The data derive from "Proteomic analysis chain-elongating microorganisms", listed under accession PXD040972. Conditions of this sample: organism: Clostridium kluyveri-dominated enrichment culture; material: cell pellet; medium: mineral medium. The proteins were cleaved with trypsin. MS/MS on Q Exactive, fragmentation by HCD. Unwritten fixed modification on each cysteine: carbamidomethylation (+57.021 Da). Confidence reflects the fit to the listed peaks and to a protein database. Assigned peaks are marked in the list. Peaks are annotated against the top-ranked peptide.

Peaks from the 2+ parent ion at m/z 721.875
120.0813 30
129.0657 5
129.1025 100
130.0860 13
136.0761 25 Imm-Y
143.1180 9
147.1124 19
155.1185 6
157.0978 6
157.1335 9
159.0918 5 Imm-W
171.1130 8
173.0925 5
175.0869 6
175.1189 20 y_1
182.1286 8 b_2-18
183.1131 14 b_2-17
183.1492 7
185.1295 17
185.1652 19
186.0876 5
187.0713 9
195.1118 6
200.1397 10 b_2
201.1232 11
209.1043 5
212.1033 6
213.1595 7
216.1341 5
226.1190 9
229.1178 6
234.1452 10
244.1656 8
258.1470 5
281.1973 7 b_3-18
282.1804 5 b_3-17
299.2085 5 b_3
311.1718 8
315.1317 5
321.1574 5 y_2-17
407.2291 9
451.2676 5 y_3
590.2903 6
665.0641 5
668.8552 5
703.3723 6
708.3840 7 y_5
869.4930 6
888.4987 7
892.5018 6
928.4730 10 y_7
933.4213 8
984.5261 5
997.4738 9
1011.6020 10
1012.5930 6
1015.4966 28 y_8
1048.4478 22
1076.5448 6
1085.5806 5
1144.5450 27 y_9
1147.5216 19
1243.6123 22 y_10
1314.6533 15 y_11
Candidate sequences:
  KAVESGYWALYR, near certain, 99%
PTMs: none; Calculated mass: 1441.7354 Da; Share of listed intensity explained: 30%; Measured neutral mass: 1441.735 Da; Residues the ladder does not order: G6-Y7, W8-A9, L10-Y11